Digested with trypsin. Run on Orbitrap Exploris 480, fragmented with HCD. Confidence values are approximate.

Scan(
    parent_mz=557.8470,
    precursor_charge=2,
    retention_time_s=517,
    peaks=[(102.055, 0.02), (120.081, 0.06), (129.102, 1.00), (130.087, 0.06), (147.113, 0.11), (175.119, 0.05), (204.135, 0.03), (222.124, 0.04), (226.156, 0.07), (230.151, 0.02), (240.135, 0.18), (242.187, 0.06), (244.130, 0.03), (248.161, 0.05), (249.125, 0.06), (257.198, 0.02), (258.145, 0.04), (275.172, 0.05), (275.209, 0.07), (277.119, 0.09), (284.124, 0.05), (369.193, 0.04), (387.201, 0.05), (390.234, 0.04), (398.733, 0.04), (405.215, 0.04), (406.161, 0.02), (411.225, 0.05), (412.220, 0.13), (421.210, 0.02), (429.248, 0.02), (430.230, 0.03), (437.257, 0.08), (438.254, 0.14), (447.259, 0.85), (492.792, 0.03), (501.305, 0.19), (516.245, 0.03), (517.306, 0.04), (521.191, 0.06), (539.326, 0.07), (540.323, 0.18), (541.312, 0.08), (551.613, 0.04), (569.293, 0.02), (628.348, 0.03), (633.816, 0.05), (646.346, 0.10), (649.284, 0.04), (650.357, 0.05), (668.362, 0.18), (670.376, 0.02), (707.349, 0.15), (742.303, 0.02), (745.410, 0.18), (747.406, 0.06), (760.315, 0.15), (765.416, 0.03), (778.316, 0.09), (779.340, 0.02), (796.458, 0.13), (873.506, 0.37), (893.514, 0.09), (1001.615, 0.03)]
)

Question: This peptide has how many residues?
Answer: Length: 10 residues.

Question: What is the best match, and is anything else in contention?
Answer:
1) IKKVELEAGK, probability 99%

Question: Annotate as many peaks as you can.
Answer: 147.113: y1, 204.135: y2, 275.172: y3, 646.346: y6, 745.410: y7, 873.506: y8, 437.257: y8^2, 501.305: y9^2, 242.187: b2, 129.102: y1-H2O, 130.087: y1-NH3, 258.145: y3-NH3, 492.792: y9-NH3^2, 102.055: imm E
Probable second peptide in the scan: EKFEEDPKEKYTK (3+, m/z 557.61): 248.161: y2, 405.215: b3, 411.225: y3, 668.362: y5, 796.458: y6, 893.514: y7